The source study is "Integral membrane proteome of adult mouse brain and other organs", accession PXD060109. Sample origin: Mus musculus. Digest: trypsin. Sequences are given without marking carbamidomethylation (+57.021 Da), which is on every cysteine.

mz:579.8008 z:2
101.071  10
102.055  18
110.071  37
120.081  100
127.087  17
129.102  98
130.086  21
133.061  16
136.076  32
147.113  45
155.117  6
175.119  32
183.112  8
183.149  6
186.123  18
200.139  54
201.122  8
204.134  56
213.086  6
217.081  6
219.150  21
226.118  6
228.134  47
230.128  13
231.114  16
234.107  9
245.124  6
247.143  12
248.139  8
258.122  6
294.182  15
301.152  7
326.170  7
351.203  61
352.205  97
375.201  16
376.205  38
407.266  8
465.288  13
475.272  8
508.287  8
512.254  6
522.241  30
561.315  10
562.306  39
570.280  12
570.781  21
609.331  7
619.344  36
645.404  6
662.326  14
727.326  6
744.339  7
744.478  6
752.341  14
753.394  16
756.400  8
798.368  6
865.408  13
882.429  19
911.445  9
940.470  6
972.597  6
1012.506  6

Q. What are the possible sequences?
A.
- (pyro)-QYKHPDIFK, 0.99

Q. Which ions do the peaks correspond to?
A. y1 +K 147.11 | y2 +F 294.18 | y3 +I 407.27 | y5 +PD 619.34 | y6 +H 756.40 | b6 752.34 | b7 +I 865.41 | b8 +F 1012.51 | y1-H2O 129.10 | y1-NH3 130.09 | b4-H2O 522.24 | a3 375.20 | PDI internal 326.17 | immonium Q 101.07 | immonium H 110.07 | immonium F 120.08 | immonium Y 136.08
Probably mixed in: QFEGSTSFVR/2 at m/z 579.28, with y1 175.12 | y4 508.29 | y5 609.33 | y7 753.39 | y8 882.43